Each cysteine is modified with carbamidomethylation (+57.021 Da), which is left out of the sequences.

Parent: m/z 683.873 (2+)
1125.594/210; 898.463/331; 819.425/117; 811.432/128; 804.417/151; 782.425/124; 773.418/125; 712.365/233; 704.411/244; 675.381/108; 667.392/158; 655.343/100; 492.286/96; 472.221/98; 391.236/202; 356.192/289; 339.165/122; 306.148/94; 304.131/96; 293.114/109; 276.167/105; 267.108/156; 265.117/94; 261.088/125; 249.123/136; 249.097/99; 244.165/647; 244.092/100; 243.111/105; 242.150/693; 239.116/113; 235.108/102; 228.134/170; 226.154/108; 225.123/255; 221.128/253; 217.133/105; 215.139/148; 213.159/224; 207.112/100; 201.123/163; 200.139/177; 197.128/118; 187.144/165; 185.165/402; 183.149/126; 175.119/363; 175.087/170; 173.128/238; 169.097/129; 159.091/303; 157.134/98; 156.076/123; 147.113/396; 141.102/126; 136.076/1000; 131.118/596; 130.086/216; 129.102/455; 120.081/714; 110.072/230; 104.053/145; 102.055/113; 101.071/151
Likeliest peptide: LQNLSVGYTFPK
Conf.: confident, 98%
Not ruled out: -
Chemical formula: C64H99N15O18
Matched intensity: 56%
Neutral mass: 1365.731 Da
Peak labels: 101.071: imm Q; 120.081: imm F; 129.102: y1-H2O; 130.086: y1-NH3; 136.076: imm Y; 147.113: y1; 173.128: int(LS-CO); 200.139: int(NL-CO); 201.123: int(LS); 221.128: int(TF-CO); 225.123: b2-NH3; 226.154: y2-H2O; 228.134: int(NL); 242.150: b2; 243.111: int(QN); 244.165: y2; 249.123: int(TF); 265.117: int(YT); 339.165: b3-NH3; 356.192: b3; 391.236: y3; 492.286: y4; 655.343: y5; 712.365: y6; 811.432: y7; 898.463: y8; 1125.594: y10

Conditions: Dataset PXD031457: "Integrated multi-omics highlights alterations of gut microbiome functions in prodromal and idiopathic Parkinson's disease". Experimental condition: organism: human gut metagenome; material: feces. Proteins were cut into peptides with trypsin. MS instrument: Q Exactive HF.